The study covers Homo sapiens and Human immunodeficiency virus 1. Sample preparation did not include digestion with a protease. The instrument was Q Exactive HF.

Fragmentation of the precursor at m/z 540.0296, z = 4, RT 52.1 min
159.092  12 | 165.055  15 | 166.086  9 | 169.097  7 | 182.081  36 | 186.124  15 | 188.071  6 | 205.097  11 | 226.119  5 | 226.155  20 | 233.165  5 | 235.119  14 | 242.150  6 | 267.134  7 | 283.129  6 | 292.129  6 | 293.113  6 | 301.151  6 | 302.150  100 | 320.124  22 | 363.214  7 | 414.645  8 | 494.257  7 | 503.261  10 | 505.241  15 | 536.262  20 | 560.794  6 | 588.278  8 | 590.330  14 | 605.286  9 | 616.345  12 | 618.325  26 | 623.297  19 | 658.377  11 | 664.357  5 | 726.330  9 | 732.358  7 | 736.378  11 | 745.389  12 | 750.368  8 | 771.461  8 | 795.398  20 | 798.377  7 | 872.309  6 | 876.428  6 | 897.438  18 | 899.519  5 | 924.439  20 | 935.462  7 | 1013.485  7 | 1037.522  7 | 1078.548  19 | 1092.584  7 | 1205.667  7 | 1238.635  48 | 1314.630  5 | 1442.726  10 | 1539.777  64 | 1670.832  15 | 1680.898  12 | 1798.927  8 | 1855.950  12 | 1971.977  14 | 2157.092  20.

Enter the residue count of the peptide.
Length: 18 residues.

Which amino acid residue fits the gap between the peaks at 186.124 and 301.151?
Gap 115.027: aspartate (D), residue mass 115.027.

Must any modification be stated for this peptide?
No, none.

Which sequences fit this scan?
1. GKDGFIPKNYIEMKPHPW	high, 99%

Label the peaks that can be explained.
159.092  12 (immonium W) | 165.055  15 (none) | 166.086  9 (none) | 169.097  7 (b_2-NH3) | 182.081  36 (none) | 186.124  15 (b_2) | 188.071  6 (none) | 205.097  11 (y_1) | 226.119  5 (none) | 226.155  20 (int(PK)) | 233.165  5 (none) | 235.119  14 (int(PH)) | 242.150  6 (none) | 267.134  7 (none) | 283.129  6 (none) | 292.129  6 (none) | 293.113  6 (none) | 301.151  6 (b_3) | 302.150  100 (y_2) | 320.124  22 (int(DGF)) | 363.214  7 (int(KPH)) | 414.645  8 (none) | 494.257  7 (int(MKPH)) | 503.261  10 (int(PKNY)) | 505.241  15 (b_5) | 536.262  20 (y_4) | 560.794  6 (b_10++) | 588.278  8 (none) | 590.330  14 (a_6) | 605.286  9 (none) | 616.345  12 (int(PKNYI)) | 618.325  26 (b_6) | 623.297  19 (none) | 658.377  11 (none) | 664.357  5 (y_5) | 726.330  9 (none) | 732.358  7 (none) | 736.378  11 (none) | 745.389  12 (int(PKNYIE)) | 750.368  8 (none) | 771.461  8 (none) | 795.398  20 (y_6) | 798.377  7 (none) | 872.309  6 (none) | 876.428  6 (none) | 897.438  18 (none) | 899.519  5 (none) | 924.439  20 (y_7) | 935.462  7 (none) | 1013.485  7 (none) | 1037.522  7 (y_8) | 1078.548  19 (none) | 1092.584  7 (none) | 1205.667  7 (none) | 1238.635  48 (none) | 1314.630  5 (y_10) | 1442.726  10 (y_11) | 1539.777  64 (y_12) | 1670.832  15 (none) | 1680.898  12 (none) | 1798.927  8 (none) | 1855.950  12 (b_16) | 1971.977  14 (y_16) | 2157.092  20 (precursor).

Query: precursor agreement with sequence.
The m/z should be 540.0292 in theory, so the error is +0.7 ppm.

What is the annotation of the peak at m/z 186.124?
mz=186.124; ion=b_2; description=the first 2 residues (GK), charge 1+